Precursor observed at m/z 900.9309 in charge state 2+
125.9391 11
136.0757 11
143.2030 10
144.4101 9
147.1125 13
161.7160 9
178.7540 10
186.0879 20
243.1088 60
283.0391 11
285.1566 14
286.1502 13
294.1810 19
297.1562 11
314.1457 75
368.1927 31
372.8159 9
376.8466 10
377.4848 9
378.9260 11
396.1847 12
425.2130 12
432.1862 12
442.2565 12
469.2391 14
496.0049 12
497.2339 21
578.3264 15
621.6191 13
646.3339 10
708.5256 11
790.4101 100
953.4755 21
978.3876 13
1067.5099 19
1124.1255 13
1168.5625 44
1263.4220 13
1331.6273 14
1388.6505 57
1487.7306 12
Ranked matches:
1. GANAVGYTNYPDNAVFK, probability 99%
Error: -0.3 ppm
Intensity explained: 65%
Cleavages seen: 11 of 16
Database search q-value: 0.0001
Observed mass: 1799.847 Da
Residues the ladder does not order: G1-N3, P11-D12, N13-V15
Labelled peaks:
125.9391 11 unassigned
136.0757 11 Imm-Y
143.2030 10 unassigned
144.4101 9 unassigned
147.1125 13 y1
161.7160 9 unassigned
178.7540 10 unassigned
186.0879 20 AN internal
243.1088 60 b3
283.0391 11 unassigned
285.1566 14 NAV internal
286.1502 13 a4
294.1810 19 y2
297.1562 11 unassigned
314.1457 75 b4
368.1927 31 unassigned
372.8159 9 unassigned
376.8466 10 unassigned
377.4848 9 unassigned
378.9260 11 unassigned
396.1847 12 b5-NH3
425.2130 12 unassigned
432.1862 12 unassigned
442.2565 12 unassigned
469.2391 14 unassigned
496.0049 12 unassigned
497.2339 21 PDNAV internal
578.3264 15 y5
621.6191 13 unassigned
646.3339 10 unassigned
708.5256 11 unassigned
790.4101 100 y7
953.4755 21 y8
978.3876 13 unassigned
1067.5099 19 y9
1124.1255 13 unassigned
1168.5625 44 y10
1263.4220 13 unassigned
1331.6273 14 y11
1388.6505 57 y12
1487.7306 12 unassigned

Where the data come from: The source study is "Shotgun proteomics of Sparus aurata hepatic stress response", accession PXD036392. Species sampled: Sparus aurata. Sample details: material: liver; trial: net handling; time: 45 days. Enzymatic digestion was performed using trypsin. Measured on Q Exactive.